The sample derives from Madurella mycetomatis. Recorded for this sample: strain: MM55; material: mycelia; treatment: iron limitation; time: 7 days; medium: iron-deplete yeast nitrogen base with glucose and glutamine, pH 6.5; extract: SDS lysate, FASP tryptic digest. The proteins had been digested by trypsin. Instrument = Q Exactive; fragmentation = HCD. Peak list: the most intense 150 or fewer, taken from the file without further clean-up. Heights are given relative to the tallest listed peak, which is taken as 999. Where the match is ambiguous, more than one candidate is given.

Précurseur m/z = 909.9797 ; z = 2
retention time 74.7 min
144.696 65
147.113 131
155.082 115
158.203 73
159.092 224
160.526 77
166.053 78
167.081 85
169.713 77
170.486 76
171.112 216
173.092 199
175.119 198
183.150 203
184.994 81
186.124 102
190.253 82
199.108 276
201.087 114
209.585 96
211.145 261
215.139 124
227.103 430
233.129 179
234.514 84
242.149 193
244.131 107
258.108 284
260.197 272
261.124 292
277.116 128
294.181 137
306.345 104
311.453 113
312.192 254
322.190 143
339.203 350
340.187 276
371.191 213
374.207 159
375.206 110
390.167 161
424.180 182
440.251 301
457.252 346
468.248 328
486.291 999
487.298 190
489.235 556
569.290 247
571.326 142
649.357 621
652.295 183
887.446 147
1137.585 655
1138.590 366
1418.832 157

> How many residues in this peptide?
Length: 15 residues.

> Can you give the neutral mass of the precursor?
1817.945 Da, the result of (m/z minus 1.00728) times 2.

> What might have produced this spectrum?
TPLQEIPYLDYPELK
Confidence: very high

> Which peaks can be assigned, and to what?
m/z 147.113: y1
m/z 260.197: y2
m/z 486.291: y4
m/z 649.357: y5
m/z 1137.585: y9
m/z 199.108: b2
m/z 312.192: b3
m/z 440.251: b4
m/z 569.290: b5
m/z 294.181: b3-H2O
m/z 171.112: a2
m/z 339.203: internal-PLQ
m/z 340.187: internal-EIP
m/z 371.191: internal-LQE
m/z 374.207: internal-IPY
m/z 390.167: internal-YPE
m/z 468.248: internal-PLQE
m/z 489.235: internal-PYLD
m/z 652.295: internal-PYLDY
m/z 487.298: y4 isotope
m/z 1138.590: y9 isotope

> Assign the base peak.
That peak, m/z 486.291, is y4: the last 4 residues (PELK), charge 1+.

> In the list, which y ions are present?
y1, y2, y4, y5 and y9.